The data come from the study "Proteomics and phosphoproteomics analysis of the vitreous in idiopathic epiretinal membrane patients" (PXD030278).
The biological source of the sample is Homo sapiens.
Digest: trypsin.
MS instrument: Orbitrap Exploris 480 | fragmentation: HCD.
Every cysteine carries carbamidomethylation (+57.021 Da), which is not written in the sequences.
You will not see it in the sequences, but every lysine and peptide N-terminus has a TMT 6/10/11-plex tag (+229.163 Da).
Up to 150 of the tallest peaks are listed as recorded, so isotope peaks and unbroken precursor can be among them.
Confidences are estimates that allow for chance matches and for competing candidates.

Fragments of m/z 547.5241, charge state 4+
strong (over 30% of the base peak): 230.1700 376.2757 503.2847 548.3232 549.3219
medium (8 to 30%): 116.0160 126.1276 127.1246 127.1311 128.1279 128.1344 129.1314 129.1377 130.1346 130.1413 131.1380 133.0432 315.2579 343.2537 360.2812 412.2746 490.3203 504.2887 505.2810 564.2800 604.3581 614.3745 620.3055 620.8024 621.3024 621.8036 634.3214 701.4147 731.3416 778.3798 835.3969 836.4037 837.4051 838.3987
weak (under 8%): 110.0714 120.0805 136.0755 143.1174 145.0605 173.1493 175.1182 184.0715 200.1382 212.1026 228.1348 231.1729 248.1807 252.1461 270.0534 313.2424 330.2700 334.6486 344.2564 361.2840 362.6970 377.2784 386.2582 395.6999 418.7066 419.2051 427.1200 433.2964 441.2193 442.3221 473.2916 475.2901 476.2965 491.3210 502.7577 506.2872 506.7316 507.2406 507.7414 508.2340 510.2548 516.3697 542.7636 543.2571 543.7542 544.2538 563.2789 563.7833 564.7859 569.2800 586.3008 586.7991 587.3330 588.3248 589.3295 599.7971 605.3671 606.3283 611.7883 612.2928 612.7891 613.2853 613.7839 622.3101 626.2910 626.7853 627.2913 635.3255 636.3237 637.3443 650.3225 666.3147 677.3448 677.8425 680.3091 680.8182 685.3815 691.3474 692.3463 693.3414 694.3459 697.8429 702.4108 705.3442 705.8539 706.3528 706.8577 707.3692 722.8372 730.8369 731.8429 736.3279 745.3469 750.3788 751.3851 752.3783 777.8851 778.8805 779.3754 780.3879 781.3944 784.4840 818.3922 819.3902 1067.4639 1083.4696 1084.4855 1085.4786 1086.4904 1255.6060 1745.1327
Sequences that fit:
- LCMGSGLNLCEPNNK, carrying a sodium ion in place of a proton (+21.982 Da) at an undetermined site | 90%
Source protein: Serotransferrin (TF, P02787); Precursor neutral mass: 2186.067 Da
Assignments: 126.1276 = reporter ion; 127.1246 = reporter ion; 127.1311 = reporter ion; 128.1279 = reporter ion; 128.1344 = reporter ion; 129.1314 = reporter ion; 129.1377 = reporter ion; 130.1346 = reporter ion; 130.1413 = reporter ion; 131.1380 = reporter ion; 133.0432 = imm C(cam); 230.1700 = tag ion; 231.1729 = tag ion isotope; 315.2579 = a1; 343.2537 = b1; 344.2564 = b1 isotope; 376.2757 = y1; 377.2784 = y1 isotope; 473.2916 = y2-NH3; 475.2901 = a2; 476.2965 = a2 isotope; 490.3203 = y2; 491.3210 = y2 isotope; 503.2847 = b2; 504.2887 = b2 isotope; 506.7316 = y6++; 543.2571 = precursor-NH3++++; 563.2789 = y7++; 587.3330 = y3-NH3; 604.3581 = y3; 605.3671 = y3 isotope; 606.3283 = a3; 611.7883 = y8-NH3++; 620.3055 = y8++; 620.8024 = y8++ isotope; 621.3024 = y8++ 2nd isotope; 621.8036 = y8++ 3rd isotope; 634.3214 = b3; 691.3474 = b4; 692.3463 = b4 isotope; 701.4147 = y4; 705.3442 = y10++; 750.3788 = a5; 751.3851 = a5 isotope; 778.3798 = b5; 835.3969 = b6